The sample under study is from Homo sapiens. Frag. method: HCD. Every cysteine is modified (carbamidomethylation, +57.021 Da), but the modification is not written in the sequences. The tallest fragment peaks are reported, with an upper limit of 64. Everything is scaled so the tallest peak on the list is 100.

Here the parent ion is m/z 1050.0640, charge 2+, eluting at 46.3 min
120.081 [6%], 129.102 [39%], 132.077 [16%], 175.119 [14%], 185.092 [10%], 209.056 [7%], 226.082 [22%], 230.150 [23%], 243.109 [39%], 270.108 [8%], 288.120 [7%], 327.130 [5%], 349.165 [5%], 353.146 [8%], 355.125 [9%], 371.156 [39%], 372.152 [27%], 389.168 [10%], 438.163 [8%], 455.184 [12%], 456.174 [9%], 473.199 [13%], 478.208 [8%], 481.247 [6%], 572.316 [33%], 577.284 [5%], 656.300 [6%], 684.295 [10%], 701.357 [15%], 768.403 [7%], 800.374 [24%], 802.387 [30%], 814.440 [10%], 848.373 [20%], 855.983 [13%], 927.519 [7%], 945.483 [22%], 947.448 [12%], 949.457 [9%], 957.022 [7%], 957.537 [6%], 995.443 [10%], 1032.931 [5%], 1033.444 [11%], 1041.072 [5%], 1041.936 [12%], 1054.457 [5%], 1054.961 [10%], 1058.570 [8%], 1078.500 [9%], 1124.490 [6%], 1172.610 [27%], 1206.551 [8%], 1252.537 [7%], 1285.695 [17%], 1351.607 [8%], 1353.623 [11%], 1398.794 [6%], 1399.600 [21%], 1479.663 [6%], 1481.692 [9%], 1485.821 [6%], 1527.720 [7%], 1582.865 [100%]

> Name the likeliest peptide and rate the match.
{"ADTTKPSLINIMIEPQATR": 0.99}

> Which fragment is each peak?
y1: 175.119
y5: 572.316
y8: 945.483
y9: 1058.570
y10: 1172.610
y13: 1485.821
y14: 1582.865
y15^2: 855.983
y17^2: 957.022
b3: 288.120
b4: 389.168
b8: 814.440
b9: 927.519
b12: 1285.695
b3-H2O: 270.108
b4-H2O: 371.156